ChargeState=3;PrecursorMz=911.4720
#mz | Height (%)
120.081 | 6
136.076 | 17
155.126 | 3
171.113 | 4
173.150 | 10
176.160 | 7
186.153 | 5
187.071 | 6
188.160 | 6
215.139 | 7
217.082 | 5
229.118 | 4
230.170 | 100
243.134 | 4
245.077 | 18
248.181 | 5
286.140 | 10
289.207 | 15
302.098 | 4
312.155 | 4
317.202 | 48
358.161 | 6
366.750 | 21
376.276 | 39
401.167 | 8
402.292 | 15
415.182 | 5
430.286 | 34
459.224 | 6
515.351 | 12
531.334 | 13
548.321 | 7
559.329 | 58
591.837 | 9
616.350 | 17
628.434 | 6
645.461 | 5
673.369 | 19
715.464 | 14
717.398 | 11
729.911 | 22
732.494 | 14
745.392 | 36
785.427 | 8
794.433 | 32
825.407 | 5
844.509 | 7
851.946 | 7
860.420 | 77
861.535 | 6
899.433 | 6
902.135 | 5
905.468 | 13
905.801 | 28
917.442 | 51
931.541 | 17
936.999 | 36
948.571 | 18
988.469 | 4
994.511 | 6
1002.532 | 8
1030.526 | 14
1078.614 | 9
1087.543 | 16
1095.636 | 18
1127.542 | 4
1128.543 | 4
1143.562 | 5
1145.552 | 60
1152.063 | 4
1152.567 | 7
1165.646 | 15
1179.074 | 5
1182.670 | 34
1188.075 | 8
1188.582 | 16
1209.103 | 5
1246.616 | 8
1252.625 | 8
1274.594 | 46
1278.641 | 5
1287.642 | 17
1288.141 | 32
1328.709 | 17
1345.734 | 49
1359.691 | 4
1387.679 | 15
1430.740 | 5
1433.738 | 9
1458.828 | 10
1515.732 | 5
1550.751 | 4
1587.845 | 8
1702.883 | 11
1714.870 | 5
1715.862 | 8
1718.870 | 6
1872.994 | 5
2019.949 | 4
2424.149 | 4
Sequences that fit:
- [TMT6plex]-SLEGEDGLDEIYSFSESLRK[TMT6plex] (0.99)
Formula: C114[13C]8H192N26[15N]2O42 | Calculated mass: 2731.3958 Da | Mass error: -0.6 ppm | Explained intensity: 86% | From protein: X-ray repair cross-complementing protein 5 (XRCC5, P13010) | Protein's organism: Homo sapiens | Observed mass: 2731.394 Da | Order not fixed by the main ion series: L18-R19
Interpreted peaks: 120.081 imm(F) | 136.076 imm(Y) | 171.113 internal GL | 187.071 internal EG | 215.139 internal LE-CO | 217.082 internal SE | 229.118 internal LD | 230.170 cleaved tag | 243.134 internal LE | 245.077 internal ED | 286.140 internal DGL | 289.207 a1 | 302.098 internal GED | 317.202 b1 | 358.161 internal LDE | 366.750 y4^2 | 376.276 y1 | 401.167 internal DGLD | 402.292 a2 | 415.182 internal EDGL | 430.286 b2 | 515.351 y2-NH3 | 531.334 a3 | 548.321 y7^2 | 559.329 b3 | 591.837 y8^2 | 616.350 b4 | 628.434 y3-NH3 | 645.461 y3 | 673.369 y9^2 | 715.464 y4-NH3 | 717.398 a5 | 729.911 y10^2 | 732.494 y4 | 745.392 b5 | 785.427 y11-H2O^2 | 794.433 y11^2 | 844.509 y5-NH3 | 851.946 y12^2 | 860.420 b6 | 861.535 y5 | 899.433 b7-H2O | 905.468 p-H2O^3 | 905.801 p-NH3^3 | 917.442 b7 | 931.541 y6-NH3 | 936.999 y14^2 | 948.571 y6 | 994.511 y15^2 | 1002.532 a8 | 1030.526 b8 | 1078.614 y7-NH3 | 1087.543 y17^2 | 1095.636 y7 | 1127.542 b9-H2O | 1128.543 b9-H2O isotope | 1143.562 y18-NH3^2 | 1145.552 b9 | 1152.063 y18^2 | 1152.567 y18^2 isotope | 1165.646 y8-NH3 | 1179.074 b19^2 | 1182.670 y8 | 1274.594 b10 | 1328.709 y9-NH3 | 1345.734 y9 | 1359.691 a11 | 1387.679 b11 | 1458.828 y10 | 1550.751 b12 | 1587.845 y11 | 1702.883 y12 | 1872.994 y14

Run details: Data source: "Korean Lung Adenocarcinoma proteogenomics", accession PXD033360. The sample was obtained from Homo sapiens. Sample conditions: material: lung tissue; clinical group: never-smoker lung adenocarcinoma without EGFR or ALK alteration; extract: tryptic peptides, high-pH reversed-phase fraction, global proteome; fraction: 9. enzyme=trypsin. Note that the data were acquired on Q Exactive with HCD fragmentation.